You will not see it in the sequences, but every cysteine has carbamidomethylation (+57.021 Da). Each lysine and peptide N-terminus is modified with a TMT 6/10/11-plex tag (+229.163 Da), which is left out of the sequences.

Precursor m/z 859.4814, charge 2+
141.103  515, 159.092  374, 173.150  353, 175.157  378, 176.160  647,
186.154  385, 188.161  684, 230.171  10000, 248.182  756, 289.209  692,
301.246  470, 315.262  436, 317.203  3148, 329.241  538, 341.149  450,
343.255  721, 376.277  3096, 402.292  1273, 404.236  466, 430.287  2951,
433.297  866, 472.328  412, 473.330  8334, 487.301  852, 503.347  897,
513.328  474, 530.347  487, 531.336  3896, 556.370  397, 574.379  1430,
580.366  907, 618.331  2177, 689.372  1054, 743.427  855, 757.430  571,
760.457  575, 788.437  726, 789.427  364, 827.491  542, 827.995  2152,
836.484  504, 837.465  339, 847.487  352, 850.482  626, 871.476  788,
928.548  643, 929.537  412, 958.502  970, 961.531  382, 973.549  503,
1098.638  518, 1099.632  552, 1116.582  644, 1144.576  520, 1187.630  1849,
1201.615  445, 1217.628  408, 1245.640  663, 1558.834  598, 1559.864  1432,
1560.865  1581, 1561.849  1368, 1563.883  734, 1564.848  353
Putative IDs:
1. SLTPENSWTPK [0.99]
PTMs: only the fixed ones; Chemical formula: C72[13C]8H126N16[15N]2O23; Calculated mass: 1716.9452 Da; Share of listed intensity explained: 62%; From protein: CD109 antigen (CD109, Q6YHK3); Taxon: Homo sapiens; Neutral mass: 1716.948 Da
Peaks accounted for: {"159.092": "W immonium", "230.171": "tag ion", "289.209": "a(1)", "317.203": "b(1)", "341.149": "internal PEN", "376.277": "y(1)", "402.292": "a(2)", "430.287": "b(2)", "473.330": "y(2)", "503.347": "a(3)", "513.328": "b(3)-H2O", "531.336": "b(3)", "556.370": "y(3)-H2O", "574.379": "y(3)", "743.427": "y(4)-NH3", "757.430": "b(5)", "760.457": "y(4)", "847.487": "y(5)", "850.482": "parent-H2O++", "871.476": "b(6)", "958.502": "b(7)", "961.531": "y(6)", "1144.576": "b(8)", "1187.630": "y(8)", "1245.640": "b(9)"}

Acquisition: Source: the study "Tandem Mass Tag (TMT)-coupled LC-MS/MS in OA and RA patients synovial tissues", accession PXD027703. The biological material was derived from Homo sapiens. Quantitative proteomics comparing synovial tissue from rheumatoid arthritis and osteoarthritis patients undergoing joint replacement. Patient samples were pooled into three groups per disease, TMT-labelled, combined into one multiplex and fractionated by high pH reversed phase; each run is one fraction of the mixed sample. Sample conditions: run type: fraction series; material: synovial tissue; mixed groups: rheumatoid arthritis pools and osteoarthritis pools; extract: high pH reversed-phase peptide fraction. The digestion used trypsin. The instrument in this experiment was Q Exactive; ions were fragmented by HCD.